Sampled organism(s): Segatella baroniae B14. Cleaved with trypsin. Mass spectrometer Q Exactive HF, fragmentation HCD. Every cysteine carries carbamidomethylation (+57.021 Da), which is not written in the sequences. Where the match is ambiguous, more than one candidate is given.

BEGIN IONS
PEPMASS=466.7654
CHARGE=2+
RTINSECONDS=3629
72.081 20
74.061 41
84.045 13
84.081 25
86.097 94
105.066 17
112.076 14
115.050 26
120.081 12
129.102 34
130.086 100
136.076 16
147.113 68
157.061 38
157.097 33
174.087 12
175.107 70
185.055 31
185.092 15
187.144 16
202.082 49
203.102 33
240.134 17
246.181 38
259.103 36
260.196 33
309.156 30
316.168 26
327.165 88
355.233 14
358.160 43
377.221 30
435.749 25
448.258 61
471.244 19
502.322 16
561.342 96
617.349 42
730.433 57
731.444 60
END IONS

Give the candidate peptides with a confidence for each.
1. SNGLLAMVK (0.99)

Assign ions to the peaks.
ion	m/z
y1	147.113
y2	246.181
y3	377.221
y4	448.258
y5	561.342
y7	731.444
b2	202.082
b3	259.103
y1-H2O	129.102
y1-NH3	130.086
b2-NH3	185.055
a2	174.087
int. LAM	316.168
int. GLLA	355.233
imm(V)	72.081
imm(K-NH3)	84.081
imm(L/I)	86.097

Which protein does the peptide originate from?
Fe-S metabolism associated domain subfamily (sufE, D8DY26), residues 118 to 126.

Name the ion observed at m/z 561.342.
Assignment for m/z 561.342: y5, i.e. the last 5 residues (LAMVK), charge 1+.

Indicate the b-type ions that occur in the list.
b2 and b3.

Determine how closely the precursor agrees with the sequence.
The m/z should be 466.7653 in theory, so the error is +0.2 ppm.